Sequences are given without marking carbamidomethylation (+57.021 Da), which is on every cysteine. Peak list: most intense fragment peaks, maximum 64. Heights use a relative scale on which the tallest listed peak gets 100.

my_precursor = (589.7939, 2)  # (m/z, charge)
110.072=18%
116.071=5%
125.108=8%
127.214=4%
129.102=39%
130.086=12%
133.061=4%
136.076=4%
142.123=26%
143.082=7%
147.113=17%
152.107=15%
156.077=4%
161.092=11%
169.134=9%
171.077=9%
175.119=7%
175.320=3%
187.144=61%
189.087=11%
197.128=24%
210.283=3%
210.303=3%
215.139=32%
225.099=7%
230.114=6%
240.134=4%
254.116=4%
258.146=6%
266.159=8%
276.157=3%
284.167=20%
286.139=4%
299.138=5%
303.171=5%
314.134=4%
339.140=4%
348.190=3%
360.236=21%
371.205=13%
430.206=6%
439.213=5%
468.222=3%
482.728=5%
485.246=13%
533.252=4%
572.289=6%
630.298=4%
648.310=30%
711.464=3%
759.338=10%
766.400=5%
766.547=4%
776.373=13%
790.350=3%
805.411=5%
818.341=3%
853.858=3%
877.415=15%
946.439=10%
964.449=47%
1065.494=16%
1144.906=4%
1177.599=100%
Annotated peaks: 187.144: a2, 964.449: y8, 129.102: y1-18, 215.139: b2, 648.310: y5, 197.128: b2-18, 110.072: imm. H, 147.113: y1, 1065.494: y9, 877.415: y7, 371.205: y3, 485.246: y4, 776.373: y6, 130.086: y1-17, 189.087: int. TS, 161.092: int. TS-28, 759.338: y6-17, 946.439: y8-18, 171.077: int. TS-18, 266.159: y2-18, 225.099: int. SH, 430.206: y7-18^2, 230.114: int. TQ, 482.728: y8^2, 439.213: y7^2, 533.252: y9^2, 339.140: int. NSH, 136.076: imm. Y, 630.298: y5-18, 468.222: y4-17
Ranked matches:
- LTSTQYNSHK | 99%
Modified residues: none
Formula: C50H79N15O18
Theoretical neutral mass: 1177.5728 Da
Error: +0.4 ppm
Backbone bonds with an ion: 8 of 9
Termini: one end was not made by the enzyme

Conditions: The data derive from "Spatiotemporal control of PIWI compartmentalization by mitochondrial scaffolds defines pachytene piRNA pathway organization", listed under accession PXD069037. Derived from Mus musculus. Sample conditions: material: testis; genotype: wild type; time: adult; extract: immunoprecipitate. The proteins underwent trypsin digestion. Instrument for these spectra: Q Exactive. The software merged each recognised isotope cluster into one peak at charge 1.